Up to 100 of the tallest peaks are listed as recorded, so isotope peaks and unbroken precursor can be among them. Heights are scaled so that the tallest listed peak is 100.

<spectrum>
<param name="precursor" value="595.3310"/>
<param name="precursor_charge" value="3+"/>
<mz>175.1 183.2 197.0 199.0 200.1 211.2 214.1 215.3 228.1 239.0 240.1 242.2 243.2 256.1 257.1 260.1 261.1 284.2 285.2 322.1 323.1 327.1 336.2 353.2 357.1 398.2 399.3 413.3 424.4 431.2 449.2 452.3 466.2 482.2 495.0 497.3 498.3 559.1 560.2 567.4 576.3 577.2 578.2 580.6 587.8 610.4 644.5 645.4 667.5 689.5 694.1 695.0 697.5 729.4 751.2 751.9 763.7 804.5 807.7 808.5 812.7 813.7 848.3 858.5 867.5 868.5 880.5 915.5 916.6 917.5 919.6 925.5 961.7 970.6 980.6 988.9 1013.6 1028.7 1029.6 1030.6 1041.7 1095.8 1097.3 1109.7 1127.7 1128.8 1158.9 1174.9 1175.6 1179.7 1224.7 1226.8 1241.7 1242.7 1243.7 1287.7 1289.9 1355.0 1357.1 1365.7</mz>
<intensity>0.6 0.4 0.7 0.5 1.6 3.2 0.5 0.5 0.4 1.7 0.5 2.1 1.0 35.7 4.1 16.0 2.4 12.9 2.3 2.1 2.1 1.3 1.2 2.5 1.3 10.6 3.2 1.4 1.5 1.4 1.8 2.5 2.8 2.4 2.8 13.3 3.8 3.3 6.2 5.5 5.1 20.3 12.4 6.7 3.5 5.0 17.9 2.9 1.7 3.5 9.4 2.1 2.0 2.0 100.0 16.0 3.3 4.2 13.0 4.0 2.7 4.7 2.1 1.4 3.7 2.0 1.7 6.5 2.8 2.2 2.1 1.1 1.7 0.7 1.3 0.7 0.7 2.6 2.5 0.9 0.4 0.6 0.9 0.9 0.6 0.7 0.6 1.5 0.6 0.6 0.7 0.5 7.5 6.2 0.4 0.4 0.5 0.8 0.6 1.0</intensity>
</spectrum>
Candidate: [+57.0215]-IINVIGEAIDEKGDLK - 90%
PTMs: carbamidomethylation on the N-terminus | Elemental formula: C78H134N20O27 | Share of listed intensity explained: 57% | Cleavages seen: 10 of 15 | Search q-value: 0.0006 | Stretches of unproven order: G6-A8, K12-D14, L15-K16
Fragment matches:
751.2,y14++
256.1,a2
644.5,y12++
260.1,y2
497.3,b4
807.7,y15++
284.2,b2
398.2,b3
694.1,y13++
560.2,y5
610.4,b5
804.5,y7
498.3,b4 isotope
867.5,b8
587.8,y11++
689.5,y6
399.3,b3 isotope
242.2,y2-H2O
868.5,b8 isotope

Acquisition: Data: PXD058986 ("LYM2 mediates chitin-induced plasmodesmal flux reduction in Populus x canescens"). Sample from Populus tremula x Populus alba. The sample: strain: INRA 717-1B4; material: leaf; extract: chitin bead affinity pull-down, SDS-PAGE gel slice in-gel tryptic digest. Peptides were generated by digestion with trypsin. Instrument used: LTQ Orbitrap Velos. Low-resolution MS/MS; allow 0.5 m/z on fragment masses.